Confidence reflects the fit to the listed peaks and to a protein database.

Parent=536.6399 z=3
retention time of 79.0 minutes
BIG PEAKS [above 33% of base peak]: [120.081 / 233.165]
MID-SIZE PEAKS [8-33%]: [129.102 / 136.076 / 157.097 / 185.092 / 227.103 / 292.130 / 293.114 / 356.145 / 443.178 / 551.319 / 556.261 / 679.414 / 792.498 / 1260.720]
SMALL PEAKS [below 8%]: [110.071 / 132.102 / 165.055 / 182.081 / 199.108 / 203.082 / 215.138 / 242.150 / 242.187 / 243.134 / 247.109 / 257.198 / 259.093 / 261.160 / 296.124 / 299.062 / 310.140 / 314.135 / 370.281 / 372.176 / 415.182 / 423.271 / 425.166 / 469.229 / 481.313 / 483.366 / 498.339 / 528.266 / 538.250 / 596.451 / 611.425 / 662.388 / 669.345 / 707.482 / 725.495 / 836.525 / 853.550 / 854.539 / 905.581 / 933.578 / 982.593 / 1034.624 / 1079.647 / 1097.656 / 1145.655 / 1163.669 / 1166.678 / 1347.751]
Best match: FISPEELIKKLQY
Confidence: very strong, 99%
PTMs: none
Calculated monoisotopic mass: 1606.8970 Da
Precursor error: +0.5 ppm
Share of listed intensity explained: 80%
Backbone bonds with an ion: 10 of 12
Source protein: Rap guanine nucleotide exchange factor 1 (RAPGEF1, Q13905)
Protein positions: 726-738
Assigned peaks: 182.081 y(1) +Y | 310.140 y(2) +Q | 551.319 y(4) +KL | 679.414 y(5) +K | 792.498 y(6) +I | 905.581 y(7) +L | 1034.624 y(8) +E | 1163.669 y(9) +E | 1260.720 y(10) +P | 1347.751 y(11) +S | 261.160 b(2) +FI | 292.130 y(2)-H2O | 293.114 y(2)-NH3 | 662.388 y(5)-NH3 | 1145.655 y(9)-H2O | 233.165 a(2) | 157.097 SP-CO internal | 185.092 SP internal | 199.108 PE-CO internal | 215.138 EL-CO internal | 227.103 PE internal | 242.150 LQ internal | 242.187 IK internal | 243.134 EL internal | 257.198 KK internal | 259.093 EE internal | 296.124 SPE-H2O internal | 314.135 SPE internal | 356.145 PEE internal | 370.281 IKK internal | 372.176 EEL internal | 443.178 SPEE internal | 469.229 PEEL internal | 483.366 LIKK internal | 498.339 KKLQ internal | 120.081 imm. F | 136.076 imm. Y

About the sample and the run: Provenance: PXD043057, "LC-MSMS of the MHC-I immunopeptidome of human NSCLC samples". Sample: Homo sapiens. Recorded for this sample: material: lung tumor tissue; clinical group: non-small cell lung carcinoma; extract: MHC class I immunoprecipitation (W6/32), eluted peptides. No enzymatic digestion preceded the measurement of these peptides. The instrument used was orbitrap.